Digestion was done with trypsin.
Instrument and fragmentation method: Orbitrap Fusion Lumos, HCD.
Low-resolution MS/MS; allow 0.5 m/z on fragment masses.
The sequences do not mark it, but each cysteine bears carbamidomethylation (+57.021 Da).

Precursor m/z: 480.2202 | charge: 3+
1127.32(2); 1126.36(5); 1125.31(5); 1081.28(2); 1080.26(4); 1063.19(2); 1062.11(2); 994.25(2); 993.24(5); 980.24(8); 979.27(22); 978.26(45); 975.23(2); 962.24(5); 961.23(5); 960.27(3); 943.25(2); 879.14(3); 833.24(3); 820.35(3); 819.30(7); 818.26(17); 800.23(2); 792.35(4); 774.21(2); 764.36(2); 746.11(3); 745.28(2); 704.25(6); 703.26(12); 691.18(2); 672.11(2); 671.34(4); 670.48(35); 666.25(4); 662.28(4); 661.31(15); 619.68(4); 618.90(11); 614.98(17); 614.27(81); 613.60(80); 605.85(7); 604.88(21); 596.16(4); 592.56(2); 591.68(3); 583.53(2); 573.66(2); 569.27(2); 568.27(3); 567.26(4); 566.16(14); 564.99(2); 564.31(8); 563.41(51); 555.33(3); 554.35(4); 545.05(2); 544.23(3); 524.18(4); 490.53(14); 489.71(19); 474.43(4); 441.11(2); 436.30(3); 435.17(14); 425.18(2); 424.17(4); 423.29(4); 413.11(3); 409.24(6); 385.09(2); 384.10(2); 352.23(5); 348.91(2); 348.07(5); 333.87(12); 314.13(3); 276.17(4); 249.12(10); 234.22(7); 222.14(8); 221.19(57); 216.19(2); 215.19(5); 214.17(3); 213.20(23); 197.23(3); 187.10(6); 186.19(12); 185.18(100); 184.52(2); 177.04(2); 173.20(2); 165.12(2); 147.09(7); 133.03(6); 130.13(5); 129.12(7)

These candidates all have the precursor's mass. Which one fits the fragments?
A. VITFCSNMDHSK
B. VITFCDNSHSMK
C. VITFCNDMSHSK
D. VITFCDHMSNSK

Answer: D (VITFCDHMSNSK). The counts of b and y ions that match are 13 for A, 13 for B, 15 for C and 17 for D.

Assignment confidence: 99%
Fragment ions:
a2	185.18
y10(2+)	613.60
y9(2+)	563.41
y8	978.26
y11(2+)	670.48
b2	213.20
y8 M+1	979.27
y10-18(2+)	604.88
y8(2+)	489.71
y7	818.26
y11-18(2+)	661.31
y4	435.17
y5	566.16
y6	703.26
y2	234.22
y7 M+1	819.30
y1	147.09
y6 M+1	704.25
y9	1125.31
y3	348.07
y6(2+)	352.23
y9 M+1	1126.36
y5 M+1	567.26
y4 M+1	436.30
b3	314.13